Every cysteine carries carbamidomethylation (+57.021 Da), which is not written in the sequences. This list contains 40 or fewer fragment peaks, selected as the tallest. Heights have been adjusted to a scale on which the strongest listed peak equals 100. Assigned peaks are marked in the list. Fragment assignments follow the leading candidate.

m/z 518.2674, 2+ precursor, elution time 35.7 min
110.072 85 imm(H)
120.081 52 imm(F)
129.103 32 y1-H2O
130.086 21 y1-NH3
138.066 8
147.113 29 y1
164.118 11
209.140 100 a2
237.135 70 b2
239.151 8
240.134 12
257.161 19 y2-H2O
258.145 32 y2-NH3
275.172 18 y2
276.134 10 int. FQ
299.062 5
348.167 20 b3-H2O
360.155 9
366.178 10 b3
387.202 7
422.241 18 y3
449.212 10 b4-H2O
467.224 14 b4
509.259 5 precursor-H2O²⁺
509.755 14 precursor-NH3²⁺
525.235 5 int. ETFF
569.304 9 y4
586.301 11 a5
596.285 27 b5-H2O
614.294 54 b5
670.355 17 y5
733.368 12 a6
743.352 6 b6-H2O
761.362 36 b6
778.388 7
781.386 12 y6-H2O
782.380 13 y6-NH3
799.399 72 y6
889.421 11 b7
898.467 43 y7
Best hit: HVETFFQK
Confidence in the match: confident
Close rivals: none close
Modifications: none
Formula: C49H70N12O13
Precursor mass error: +1.7 ppm
Share of listed intensity explained: 93%
Bonds covered: 7 of 7
Source protein: Kv channel-interacting protein 4 (KCNIP4, Q6PIL6)
Protein positions: 208-215
Measured neutral mass: 1034.520 Da
Order not shown by the fragments: none

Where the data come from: The specimen is from Homo sapiens. Note that fragmentation was by HCD.